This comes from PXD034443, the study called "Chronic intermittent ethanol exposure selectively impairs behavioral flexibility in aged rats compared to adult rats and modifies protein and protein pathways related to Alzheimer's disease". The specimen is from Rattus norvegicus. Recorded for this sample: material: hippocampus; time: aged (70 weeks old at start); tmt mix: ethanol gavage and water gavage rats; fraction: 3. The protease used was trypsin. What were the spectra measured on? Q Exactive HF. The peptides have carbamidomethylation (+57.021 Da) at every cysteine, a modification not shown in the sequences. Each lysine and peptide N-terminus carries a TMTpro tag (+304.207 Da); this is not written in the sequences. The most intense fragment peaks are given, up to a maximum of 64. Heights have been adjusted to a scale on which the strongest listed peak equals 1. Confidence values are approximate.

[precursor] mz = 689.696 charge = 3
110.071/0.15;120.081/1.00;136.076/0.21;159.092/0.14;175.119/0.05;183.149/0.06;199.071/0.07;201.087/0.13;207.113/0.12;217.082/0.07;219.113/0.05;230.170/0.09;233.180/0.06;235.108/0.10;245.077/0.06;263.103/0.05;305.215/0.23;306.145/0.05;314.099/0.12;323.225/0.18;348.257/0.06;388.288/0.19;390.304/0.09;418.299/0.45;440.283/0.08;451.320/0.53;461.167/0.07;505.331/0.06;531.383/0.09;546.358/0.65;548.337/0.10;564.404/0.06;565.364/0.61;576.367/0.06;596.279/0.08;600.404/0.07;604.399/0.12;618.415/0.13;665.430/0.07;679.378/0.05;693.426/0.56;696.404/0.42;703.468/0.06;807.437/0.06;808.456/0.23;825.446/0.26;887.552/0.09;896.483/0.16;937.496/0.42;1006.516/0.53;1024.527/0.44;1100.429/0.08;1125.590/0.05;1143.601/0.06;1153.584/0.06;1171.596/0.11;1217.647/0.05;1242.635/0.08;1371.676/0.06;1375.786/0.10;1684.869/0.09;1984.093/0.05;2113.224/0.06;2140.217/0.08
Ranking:
#1 IQFN[Deamidated]ESFAEMNK, 99%
Modified residues: deamidation on N4 | Formula: C80[13C]14H145N17[15N]4O28S | Protein match: Cytochrome c oxidase subunit 4 isoform 1, mitochondrial (Cox4i1, P10888) | Location: 84-95 | Organism: Rattus norvegicus | Measured neutral mass: 2066.066 Da | Order taken from the database: none
Peak labels:
120.081 immonium F
199.071 internal ES-H2O
201.087 internal AE
207.113 internal SF-CO
217.082 internal ES
219.113 internal FA
235.108 internal SF
245.077 internal N[Deamidated]E
263.103 internal FN[Deamidated]
305.215 cleaved tag
306.145 internal SFA
390.304 a1
418.299 b1
451.320 y1
546.358 b2
548.337 y2-NH3
565.364 y2
665.430 a3
679.378 y3-NH3
693.426 b3
696.404 y3
807.437 y4-H2O
808.456 b4
825.446 y4
896.483 y5
937.496 b5
1006.516 b6-H2O
1024.527 b6
1143.601 a7
1153.584 b7-H2O
1171.596 b7
1242.635 b8
1371.676 b9